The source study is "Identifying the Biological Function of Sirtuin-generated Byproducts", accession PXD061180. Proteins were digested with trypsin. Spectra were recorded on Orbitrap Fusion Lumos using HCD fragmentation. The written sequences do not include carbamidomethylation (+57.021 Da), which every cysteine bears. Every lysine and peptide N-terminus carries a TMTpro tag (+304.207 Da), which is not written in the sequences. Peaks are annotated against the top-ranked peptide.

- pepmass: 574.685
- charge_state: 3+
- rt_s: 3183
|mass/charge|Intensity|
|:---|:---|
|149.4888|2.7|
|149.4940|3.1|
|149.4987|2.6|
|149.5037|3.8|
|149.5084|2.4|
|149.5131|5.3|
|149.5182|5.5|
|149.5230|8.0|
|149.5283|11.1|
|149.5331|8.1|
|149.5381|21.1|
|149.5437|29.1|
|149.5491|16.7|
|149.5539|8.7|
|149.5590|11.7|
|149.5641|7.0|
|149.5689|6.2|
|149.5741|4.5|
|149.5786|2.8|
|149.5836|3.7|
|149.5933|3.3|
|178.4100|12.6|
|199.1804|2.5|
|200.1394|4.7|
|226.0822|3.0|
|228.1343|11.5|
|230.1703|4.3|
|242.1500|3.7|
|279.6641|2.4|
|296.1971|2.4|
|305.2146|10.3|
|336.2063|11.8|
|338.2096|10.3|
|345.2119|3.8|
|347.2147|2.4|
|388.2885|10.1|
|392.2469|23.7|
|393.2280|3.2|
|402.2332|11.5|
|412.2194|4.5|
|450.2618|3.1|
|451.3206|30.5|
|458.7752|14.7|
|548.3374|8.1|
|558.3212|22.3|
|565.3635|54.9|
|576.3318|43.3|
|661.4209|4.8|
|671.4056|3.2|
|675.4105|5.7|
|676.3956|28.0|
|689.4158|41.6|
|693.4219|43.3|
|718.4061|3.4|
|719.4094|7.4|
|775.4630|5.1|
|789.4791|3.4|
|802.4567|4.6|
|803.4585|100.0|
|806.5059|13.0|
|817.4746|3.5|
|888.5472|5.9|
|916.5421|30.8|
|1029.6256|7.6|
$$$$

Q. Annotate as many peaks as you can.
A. 200.1394: internal LN-CO | 228.1343: internal LN | 242.1500: internal LQ | 305.2146: whole tag | 347.2147: y(3)²⁺ | 392.2469: b(1) | 412.2194: internal PSLN | 451.3206: y(1) | 548.3374: a(3) | 558.3212: b(3)-H2O | 565.3635: y(2) | 576.3318: b(3) | 661.4209: a(4) | 671.4056: b(4)-H2O | 675.4105: y(3)-H2O | 676.3956: y(3)-NH3 | 689.4158: b(4) | 693.4219: y(3) | 775.4630: a(5) | 789.4791: y(4)-NH3 | 803.4585: b(5) | 806.5059: y(4) | 888.5472: a(6) | 916.5421: b(6) | 1029.6256: b(7)

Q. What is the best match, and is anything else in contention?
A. SPSLNLLQNK
Assignment confidence: 99%

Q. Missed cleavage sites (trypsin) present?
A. None present.

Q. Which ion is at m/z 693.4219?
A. The peak at m/z 693.4219 is the ion y(3), which here means the last 3 residues (QNK), charge 1+.

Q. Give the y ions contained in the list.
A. y1, y2, y3 and y4.